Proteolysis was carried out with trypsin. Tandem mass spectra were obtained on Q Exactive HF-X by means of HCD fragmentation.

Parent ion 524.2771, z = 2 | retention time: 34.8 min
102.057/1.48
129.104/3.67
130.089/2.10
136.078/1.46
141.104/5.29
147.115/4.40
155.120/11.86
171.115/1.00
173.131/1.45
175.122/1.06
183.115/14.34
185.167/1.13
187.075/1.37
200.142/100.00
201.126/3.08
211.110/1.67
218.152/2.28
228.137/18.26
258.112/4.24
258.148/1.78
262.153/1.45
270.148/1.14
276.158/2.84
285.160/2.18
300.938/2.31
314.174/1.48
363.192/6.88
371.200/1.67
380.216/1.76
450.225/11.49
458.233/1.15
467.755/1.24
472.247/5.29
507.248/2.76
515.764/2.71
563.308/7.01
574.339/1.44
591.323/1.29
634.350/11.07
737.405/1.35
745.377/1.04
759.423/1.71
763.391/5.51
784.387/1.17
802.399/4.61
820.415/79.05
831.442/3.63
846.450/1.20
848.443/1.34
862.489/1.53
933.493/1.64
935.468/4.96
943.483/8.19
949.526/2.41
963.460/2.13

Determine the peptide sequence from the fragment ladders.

Since the precursor at m/z 524.2771 has charge 2+, its neutral mass is 1046.540 Da.

y-ion ladder, read starting at the C-terminus, from H2O plus a proton (19.018):
y1 147.115: +128.097 = K
y2 276.158: +129.043 = E
y3 363.192: +87.034 = S
y4 450.225: +87.033 = S
y5 563.308: +113.083 = L/I
y6 634.350: +71.042 = A
y7 763.391: +129.041 = E
y8 820.415: +57.024 = G
y9 933.493: +113.078 = L/I
Final y -> MH+: 114.05 = N

b ions read from the N-terminal end; the starting point is a proton (1.007):
b2 228.137: +227.130 = a gap (could be A + R, or L/I + N, or Q + V, in either order)
b3 285.160: +57.023 = G

NIGEALSSEK is the matched peptide, and its calculated mass is 1046.524 Da. Caveat: nothing in these steps tells L from I.

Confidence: 99%
Peak assignments: 147.115: y1 +K; 276.158: y2 +E; 363.192: y3 +S; 450.225: y4 +S; 563.308: y5 +L; 634.350: y6 +A; 763.391: y7 +E; 820.415: y8 +G; 933.493: y9 +I; 228.137: b2 +NI; 285.160: b3 +G; 129.104: y1-H2O; 130.089: y1-NH3; 258.148: y2-H2O; 745.377: y7-H2O; 802.399: y8-H2O; 211.110: b2-NH3; 200.142: a2; 515.764: parent-NH3 2+; 171.115: internal IG; 173.131: internal LS-CO; 183.115: internal LS-H2O; 187.075: internal GE; 201.126: internal LS; 258.112: internal GEA; 314.174: internal EAL; 371.200: internal IGEA; 102.057: E immonium